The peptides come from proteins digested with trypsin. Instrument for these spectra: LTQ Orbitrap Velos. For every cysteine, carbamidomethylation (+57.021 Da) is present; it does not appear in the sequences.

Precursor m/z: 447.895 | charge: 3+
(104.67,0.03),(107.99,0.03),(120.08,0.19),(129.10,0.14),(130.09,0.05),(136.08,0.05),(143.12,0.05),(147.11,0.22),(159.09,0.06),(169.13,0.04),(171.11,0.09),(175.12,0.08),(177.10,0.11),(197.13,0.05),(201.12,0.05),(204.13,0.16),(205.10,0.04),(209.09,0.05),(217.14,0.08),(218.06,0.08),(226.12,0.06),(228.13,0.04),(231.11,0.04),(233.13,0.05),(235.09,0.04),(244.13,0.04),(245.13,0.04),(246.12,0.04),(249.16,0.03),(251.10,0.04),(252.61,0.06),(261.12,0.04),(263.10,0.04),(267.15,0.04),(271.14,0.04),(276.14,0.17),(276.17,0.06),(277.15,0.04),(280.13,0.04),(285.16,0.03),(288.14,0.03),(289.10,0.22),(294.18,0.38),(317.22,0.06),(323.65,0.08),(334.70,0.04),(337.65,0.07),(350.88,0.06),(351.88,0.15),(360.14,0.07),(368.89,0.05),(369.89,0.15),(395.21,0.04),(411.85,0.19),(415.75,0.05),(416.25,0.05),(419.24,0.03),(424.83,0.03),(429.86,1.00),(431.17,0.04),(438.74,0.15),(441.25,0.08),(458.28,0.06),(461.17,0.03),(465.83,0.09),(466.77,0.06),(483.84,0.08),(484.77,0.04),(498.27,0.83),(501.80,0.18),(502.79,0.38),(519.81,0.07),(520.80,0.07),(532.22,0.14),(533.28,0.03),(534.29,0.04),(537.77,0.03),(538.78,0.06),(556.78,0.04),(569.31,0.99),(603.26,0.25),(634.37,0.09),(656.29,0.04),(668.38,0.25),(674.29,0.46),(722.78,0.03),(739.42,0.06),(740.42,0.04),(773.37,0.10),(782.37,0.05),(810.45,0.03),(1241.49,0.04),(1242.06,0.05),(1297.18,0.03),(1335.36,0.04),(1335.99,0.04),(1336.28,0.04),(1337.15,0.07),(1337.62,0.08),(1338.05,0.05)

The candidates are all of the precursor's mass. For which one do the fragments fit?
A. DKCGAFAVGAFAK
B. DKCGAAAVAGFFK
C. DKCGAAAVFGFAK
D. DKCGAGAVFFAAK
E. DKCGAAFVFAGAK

Option B: DKCGAAAVAGFFK. Per candidate, the matched b and y ions number 5 for A, 16 for B, 14 for C, 5 for D and 7 for E.

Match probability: 99%
Fragment annotation: 569.31 [y5], 498.27 [y4], 674.29 [b7], 294.18 [y2], 603.26 [b6], 668.38 [y6], 289.10 [int(CGA)], 147.11 [y1], 120.08 [imm. F], 276.14 [int(AGF)], 532.22 [b5], 129.10 [y1-18], 177.10 [int(GF-28)], 773.37 [b8], 171.11 [int(AV)], 441.25 [y3], 218.06 [int(CG)], 360.14 [int(CGAA)], 337.65 [b7(2+)], 276.17 [y2-18], 739.42 [y7], 226.12 [b2-18], 130.09 [y1-17], 143.12 [int(AV-28)], 228.13 [int(VAG)], 205.10 [int(GF)], 271.14 [int(GAAA)], 656.29 [b7-18], 334.70 [y6(2+)], 277.15 [y2-17], 244.13 [b2], 285.16 [y5(2+)], 810.45 [y8]